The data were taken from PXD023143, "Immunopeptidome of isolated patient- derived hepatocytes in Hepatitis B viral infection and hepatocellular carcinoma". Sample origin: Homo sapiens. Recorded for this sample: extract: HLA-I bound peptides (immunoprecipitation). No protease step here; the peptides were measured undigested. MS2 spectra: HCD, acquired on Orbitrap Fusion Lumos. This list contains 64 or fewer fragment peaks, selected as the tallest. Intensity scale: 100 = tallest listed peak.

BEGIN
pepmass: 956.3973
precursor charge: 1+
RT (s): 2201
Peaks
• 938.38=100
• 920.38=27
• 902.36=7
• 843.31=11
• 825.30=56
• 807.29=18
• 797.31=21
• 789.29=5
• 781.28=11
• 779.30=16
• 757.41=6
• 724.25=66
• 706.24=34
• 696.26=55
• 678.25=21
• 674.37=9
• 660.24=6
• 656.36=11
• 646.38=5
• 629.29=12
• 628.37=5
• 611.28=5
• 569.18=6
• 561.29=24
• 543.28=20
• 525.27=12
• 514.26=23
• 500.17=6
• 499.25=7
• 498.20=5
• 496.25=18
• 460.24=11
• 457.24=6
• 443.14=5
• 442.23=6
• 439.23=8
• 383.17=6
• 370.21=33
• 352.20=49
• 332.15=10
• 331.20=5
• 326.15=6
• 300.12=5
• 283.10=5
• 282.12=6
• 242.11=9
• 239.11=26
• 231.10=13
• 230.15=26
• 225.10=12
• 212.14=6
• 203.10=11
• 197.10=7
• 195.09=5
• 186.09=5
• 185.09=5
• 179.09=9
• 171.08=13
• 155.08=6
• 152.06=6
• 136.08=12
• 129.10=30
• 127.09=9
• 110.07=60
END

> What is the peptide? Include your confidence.
1. [-17.0265]-QSEDGSHTL	99%

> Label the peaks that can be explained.
110.07 [Imm-H], 171.08 [a(2)+], 197.10 [int SH-CO], 225.10 [int SH], 239.11 [int HT], 282.12 [int GSH], 300.12 [a(3)+], 326.15 [int SHT], 352.20 [y(3)-H2O+], 370.21 [y(3)+], 383.17 [int GSHT], 439.23 [y(4)-H2O+], 443.14 [b(4)+], 457.24 [y(4)+], 496.25 [y(5)-H2O+], 500.17 [b(5)+], 514.26 [y(5)+], 569.18 [b(6)-H2O+], 611.28 [y(6)-H2O+], 629.29 [y(6)+], 696.26 [a(7)+], 706.24 [b(7)-H2O+], 724.25 [b(7)+], 797.31 [a(8)+], 807.29 [b(8)-H2O+], 825.30 [b(8)+], 938.38 [parent-H2O+]

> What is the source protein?
HLA class I histocompatibility antigen, C alpha chain (HLA-C, P10321), residues 111 to 119.

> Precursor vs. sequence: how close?
The calculated m/z comes out at 956.3956, for an error of +1.8 ppm.